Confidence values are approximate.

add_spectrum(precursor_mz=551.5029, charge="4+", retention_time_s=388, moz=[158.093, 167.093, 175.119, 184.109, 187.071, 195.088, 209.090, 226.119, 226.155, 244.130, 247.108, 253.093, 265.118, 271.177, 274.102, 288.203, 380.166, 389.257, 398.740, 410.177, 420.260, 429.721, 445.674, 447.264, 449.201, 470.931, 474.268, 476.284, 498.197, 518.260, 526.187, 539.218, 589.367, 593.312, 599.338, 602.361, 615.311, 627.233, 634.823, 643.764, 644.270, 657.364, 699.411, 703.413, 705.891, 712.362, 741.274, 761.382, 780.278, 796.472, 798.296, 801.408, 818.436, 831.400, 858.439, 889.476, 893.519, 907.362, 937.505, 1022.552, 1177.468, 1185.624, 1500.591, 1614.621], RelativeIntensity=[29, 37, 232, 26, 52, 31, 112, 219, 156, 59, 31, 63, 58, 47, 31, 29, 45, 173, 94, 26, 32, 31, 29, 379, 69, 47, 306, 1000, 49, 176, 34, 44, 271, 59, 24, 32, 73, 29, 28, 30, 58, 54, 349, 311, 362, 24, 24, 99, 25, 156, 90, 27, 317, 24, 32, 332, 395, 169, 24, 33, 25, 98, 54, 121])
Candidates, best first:
1. SGEDHTNGHANGHADNLSTLR (0.99)
Theoretical neutral mass: 2201.9798 Da
Precursor mass error: +1.2 ppm
Intensity explained: 47%
Cleavages seen: 15 of 20
Protein match: Reticulon-like protein (SMACR_00989, A0A8S8ZN34)
Position in protein: 301-321
Taxon: Sordaria macrospora
Observed mass: 2201.982 Da
Cleavage: one end was not made by the enzyme
Peaks accounted for: 175.119: y1 +R | 288.203: y2 +L | 389.257: y3 +T | 476.284: y4 +S | 589.367: y5 +L | 703.413: y6 +N | 818.436: y7 +D | 889.476: y8 +A | 634.823: y12++ | 274.102: b3 +SGE | 526.187: b5 +DH | 627.233: b6 +T | 741.274: b7 +N | 798.296: b8 +G | 1177.468: b12 | 1500.591: b15 +HAD | 1614.621: b16 +N | 158.093: y1-NH3 | 271.177: y2-NH3 | 801.408: y7-NH3 | 780.278: b8-H2O | 498.197: a5 | 167.093: int. GH-CO | 187.071: int. GE | 195.088: int. GH | 253.093: int. DH | 380.166: int. NGHA | 410.177: int. HTNG

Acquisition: Origin (species): Sordaria macrospora. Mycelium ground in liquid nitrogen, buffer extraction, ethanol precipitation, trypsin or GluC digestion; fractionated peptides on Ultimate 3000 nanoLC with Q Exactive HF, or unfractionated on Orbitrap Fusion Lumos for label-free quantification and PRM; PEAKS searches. The sample: strain: R19027 (wild type); genotype: wild type; genome: PRJNA391581; material: mycelium; time: 7 days; medium: BMM liquid medium; method: trypsin digestion, pH 8. Digestion: trypsin.